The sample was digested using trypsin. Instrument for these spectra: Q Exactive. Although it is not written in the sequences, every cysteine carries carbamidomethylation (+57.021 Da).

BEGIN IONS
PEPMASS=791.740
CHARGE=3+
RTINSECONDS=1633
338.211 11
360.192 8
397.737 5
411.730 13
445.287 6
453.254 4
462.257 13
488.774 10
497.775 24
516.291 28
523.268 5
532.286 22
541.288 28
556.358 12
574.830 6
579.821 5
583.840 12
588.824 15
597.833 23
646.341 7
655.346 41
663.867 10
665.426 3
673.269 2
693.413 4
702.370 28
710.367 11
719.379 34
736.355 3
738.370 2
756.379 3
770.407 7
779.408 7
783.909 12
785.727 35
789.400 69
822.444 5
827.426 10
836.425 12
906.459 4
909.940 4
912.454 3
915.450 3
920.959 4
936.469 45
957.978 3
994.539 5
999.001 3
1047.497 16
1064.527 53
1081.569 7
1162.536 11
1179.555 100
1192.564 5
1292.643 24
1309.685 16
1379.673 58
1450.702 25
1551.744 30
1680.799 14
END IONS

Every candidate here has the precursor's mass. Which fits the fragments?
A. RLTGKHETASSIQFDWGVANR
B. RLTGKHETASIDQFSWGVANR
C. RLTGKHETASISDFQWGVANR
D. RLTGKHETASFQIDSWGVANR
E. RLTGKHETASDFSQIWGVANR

RLTGKHETASIDQFSWGVANR, labeled B. Per candidate, the matched b and y ions number 19 for A, 26 for B, 21 for C, 20 for D and 19 for E.

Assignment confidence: confident
Assignments: b6-H2O²⁺ = 338.211 | y3 = 360.192 | b7²⁺ = 411.730 | b8-H2O²⁺ = 453.254 | b8²⁺ = 462.257 | b9-H2O²⁺ = 488.774 | b9²⁺ = 497.775 | y5 = 516.291 | b10-H2O²⁺ = 532.286 | b10²⁺ = 541.288 | b5 = 556.358 | b11-H2O²⁺ = 588.824 | b11²⁺ = 597.833 | b12-H2O²⁺ = 646.341 | b12²⁺ = 655.346 | b6 = 693.413 | y6 = 702.370 | b13-H2O²⁺ = 710.367 | b13²⁺ = 719.379 | b14-H2O²⁺ = 783.909 | prec-H2O³⁺ = 785.727 | y7 = 789.400 | b15-H2O²⁺ = 827.426 | b15²⁺ = 836.425 | b16-NH3²⁺ = 920.959 | y8 = 936.469 | b17²⁺ = 957.978 | b9 = 994.539 | b18-NH3²⁺ = 999.001 | y9-NH3 = 1047.497 | y9 = 1064.527 | b10 = 1081.569 | y10-NH3 = 1162.536 | y10 = 1179.555 | y11 = 1292.643 | b12 = 1309.685 | y12 = 1379.673 | y13 = 1450.702 | y14 = 1551.744 | y15 = 1680.799